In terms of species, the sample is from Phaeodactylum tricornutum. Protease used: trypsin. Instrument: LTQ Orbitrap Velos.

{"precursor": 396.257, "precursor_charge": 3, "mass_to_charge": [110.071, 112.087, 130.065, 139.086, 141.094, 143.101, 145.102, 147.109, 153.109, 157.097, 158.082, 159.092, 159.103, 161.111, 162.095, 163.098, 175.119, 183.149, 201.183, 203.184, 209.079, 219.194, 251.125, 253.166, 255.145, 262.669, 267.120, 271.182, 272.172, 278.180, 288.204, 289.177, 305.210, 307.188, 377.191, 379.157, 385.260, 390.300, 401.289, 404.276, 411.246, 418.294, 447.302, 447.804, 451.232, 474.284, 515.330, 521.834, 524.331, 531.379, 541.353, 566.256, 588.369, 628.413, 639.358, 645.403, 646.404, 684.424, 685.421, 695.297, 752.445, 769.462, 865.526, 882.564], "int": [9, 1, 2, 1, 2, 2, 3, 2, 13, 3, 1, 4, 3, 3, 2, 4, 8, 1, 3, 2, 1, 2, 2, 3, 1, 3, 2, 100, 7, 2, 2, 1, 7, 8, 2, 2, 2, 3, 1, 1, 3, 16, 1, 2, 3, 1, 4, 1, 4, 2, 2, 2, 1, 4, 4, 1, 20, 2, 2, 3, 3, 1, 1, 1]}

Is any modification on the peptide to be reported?
Yes, it bears an iTRAQ 8-plex tag on the N-terminus.

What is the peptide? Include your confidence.
(+304.21)-ILDLRPR
Estimated probability: 98%
Alternatives: nothing close

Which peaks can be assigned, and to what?
175.12 -> y1; 272.17 -> y2; 541.35 -> y4; 271.18 -> y4(2+); 769.46 -> y6; 418.29 -> b1; 531.38 -> b2; 646.40 -> b3; 255.15 -> y2-NH3; 411.25 -> y3-NH3; 524.33 -> y4-NH3; 262.67 -> y4-NH3(2+); 639.36 -> y5-NH3; 752.45 -> y6-NH3; 390.30 -> a1; 112.09 -> Imm-R-NH3; 305.21 -> whole tag

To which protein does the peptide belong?
Myotubularin phosphatase domain-containing protein (PHATRDRAFT_50076, B7GCU5), residues 680 to 686.